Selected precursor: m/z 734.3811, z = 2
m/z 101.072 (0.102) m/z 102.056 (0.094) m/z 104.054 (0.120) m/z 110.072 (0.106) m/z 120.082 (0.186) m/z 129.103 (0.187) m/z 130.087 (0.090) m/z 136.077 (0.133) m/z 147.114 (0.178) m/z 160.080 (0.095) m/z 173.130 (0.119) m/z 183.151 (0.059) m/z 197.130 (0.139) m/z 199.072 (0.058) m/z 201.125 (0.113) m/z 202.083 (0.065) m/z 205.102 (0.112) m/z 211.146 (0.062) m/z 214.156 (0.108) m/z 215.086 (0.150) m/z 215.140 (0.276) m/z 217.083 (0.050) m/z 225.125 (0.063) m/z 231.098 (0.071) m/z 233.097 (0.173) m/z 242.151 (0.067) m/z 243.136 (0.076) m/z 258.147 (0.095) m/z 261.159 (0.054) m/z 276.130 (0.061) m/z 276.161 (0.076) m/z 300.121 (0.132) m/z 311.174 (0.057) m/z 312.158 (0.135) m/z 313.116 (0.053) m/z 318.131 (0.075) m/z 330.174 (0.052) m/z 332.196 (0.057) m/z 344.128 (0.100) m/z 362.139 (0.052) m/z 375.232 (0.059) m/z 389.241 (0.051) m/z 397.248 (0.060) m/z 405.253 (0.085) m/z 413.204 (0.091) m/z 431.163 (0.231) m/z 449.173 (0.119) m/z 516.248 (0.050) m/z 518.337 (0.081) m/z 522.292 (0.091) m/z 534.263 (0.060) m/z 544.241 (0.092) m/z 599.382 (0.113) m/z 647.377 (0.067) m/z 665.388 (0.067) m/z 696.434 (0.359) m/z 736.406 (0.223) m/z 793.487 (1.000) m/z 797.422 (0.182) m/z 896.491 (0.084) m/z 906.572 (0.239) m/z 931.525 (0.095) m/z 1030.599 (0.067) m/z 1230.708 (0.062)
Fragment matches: y1 +K at 147.11, y4 +FVE at 522.29, y6 +FQ at 797.42, y7 +V at 896.49, b2 +EL at 243.14, y1-H2O at 129.10, y1-NH3 at 130.09, y2-H2O at 258.15, b2-H2O at 225.13, b3-H2O at 312.16, a1 at 102.06, a2 at 215.14, imm. Q at 101.07, imm. F at 120.08
Top candidate: ELSNQVFQFVEK
Match probability: 90%
Modifications: none
Calculated mass: 1466.7405 Da
From protein: ATP-dependent RNA helicase DBP9 (DBP9, Q5A4P9)
Protein positions: 96-107
Protein's organism: Candida albicans
Precursor neutral mass: 1466.748 Da
Residues the ladder does not order: E1-L2, S3-Q5, F7-Q8, F9-E11
Looks chimeric with: MTESILPPPILEK, 2+, precursor 734.41. Ions: b2 at 233.10, b3 at 362.14, y3 at 389.24, b4 at 449.17, y5 at 599.38, y6 at 696.43, y7 at 793.49, y8 at 906.57

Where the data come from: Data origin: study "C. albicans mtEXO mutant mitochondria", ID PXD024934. Species of origin: Candida albicans. Sample conditions: material: isolated mitochondria; extract: FASP trypsin digest. Proteins were subjected to digestion with trypsin. Spectra were recorded on LTQ Orbitrap Elite using HCD fragmentation.